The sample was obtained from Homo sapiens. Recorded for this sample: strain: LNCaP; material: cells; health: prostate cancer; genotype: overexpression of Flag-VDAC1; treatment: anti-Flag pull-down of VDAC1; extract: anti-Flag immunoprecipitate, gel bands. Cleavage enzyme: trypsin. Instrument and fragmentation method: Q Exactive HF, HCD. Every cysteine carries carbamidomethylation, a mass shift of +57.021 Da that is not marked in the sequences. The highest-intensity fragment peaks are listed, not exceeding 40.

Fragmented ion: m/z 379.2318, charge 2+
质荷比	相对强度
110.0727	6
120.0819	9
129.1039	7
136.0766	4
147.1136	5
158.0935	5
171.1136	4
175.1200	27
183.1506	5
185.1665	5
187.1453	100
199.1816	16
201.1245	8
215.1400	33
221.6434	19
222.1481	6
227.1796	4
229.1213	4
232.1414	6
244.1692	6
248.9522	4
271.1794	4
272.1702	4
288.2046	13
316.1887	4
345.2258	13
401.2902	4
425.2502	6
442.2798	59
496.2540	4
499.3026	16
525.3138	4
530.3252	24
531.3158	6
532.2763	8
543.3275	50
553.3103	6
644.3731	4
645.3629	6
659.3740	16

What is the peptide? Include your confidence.
TLTPLGR
ID confidence: very strong
Competing matches: n/a

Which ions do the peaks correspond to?
158.0935 (y1-NH3) | 171.1136 (LG internal) | 175.1200 (y1) | 187.1453 (a2) | 215.1400 (b2) | 221.6434 (y4 2+) | 232.1414 (y2) | 272.1702 (y5 2+) | 316.1887 (b3) | 345.2258 (y3) | 425.2502 (y4-NH3) | 442.2798 (y4) | 525.3138 (y5-H2O) | 543.3275 (y5)

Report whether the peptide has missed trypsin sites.
Missed cleavages: none.

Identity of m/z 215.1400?
Peak at m/z 215.1400, assigned b2: the first 2 residues (TL), charge 1+.